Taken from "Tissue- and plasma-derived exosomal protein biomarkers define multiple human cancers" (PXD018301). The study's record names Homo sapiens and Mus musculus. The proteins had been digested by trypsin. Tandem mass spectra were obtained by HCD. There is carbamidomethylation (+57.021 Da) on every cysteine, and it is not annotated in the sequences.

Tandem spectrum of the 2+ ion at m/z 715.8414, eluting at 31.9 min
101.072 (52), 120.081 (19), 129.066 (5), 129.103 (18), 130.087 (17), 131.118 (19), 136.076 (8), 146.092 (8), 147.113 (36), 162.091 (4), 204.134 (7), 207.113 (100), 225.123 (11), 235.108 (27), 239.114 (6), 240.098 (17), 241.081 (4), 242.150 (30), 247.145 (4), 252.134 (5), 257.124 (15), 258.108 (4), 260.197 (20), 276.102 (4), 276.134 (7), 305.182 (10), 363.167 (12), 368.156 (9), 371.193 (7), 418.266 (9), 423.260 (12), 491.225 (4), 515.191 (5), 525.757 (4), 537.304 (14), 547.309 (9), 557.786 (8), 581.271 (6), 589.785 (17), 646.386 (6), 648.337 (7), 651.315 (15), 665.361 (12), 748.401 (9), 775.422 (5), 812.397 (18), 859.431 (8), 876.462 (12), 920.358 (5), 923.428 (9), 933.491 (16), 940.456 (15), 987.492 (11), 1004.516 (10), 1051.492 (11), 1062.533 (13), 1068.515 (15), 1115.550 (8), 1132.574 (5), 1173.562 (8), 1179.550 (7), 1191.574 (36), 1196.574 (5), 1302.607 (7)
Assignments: {"101.072": "immonium Q", "120.081": "immonium F", "129.103": "y1-H2O", "130.087": "y1-NH3", "136.076": "immonium Y", "147.113": "y1", "207.113": "a2", "235.108": "b2", "257.124": "int(QQ)", "260.197": "y2", "276.102": "int(QM(+15.99))", "276.134": "int(FQ)", "363.167": "b3", "423.260": "y3", "491.225": "b4", "537.304": "y4", "648.337": "y5-NH3", "665.361": "y5", "748.401": "y6-CH4SO", "812.397": "y6", "876.462": "y7-CH4SO", "923.428": "y7-NH3", "940.456": "y7", "1004.516": "y8-CH4SO", "1051.492": "y8-NH3", "1068.515": "y8", "1132.574": "y9-CH4SO", "1179.550": "y9-NH3", "1196.574": "y9"}
Best candidate: SFQQQM(+15.99)QNYLK
Reliability: very high, 99%
Modifications: oxidation on M6
Molecular formula: C62H95N17O20S
Theoretical neutral mass: 1429.6660 Da
Precursor error: +1.6 ppm
Bond coverage: 9 of 10
Taxon: Mus musculus
Order not shown by the fragments: S1-F2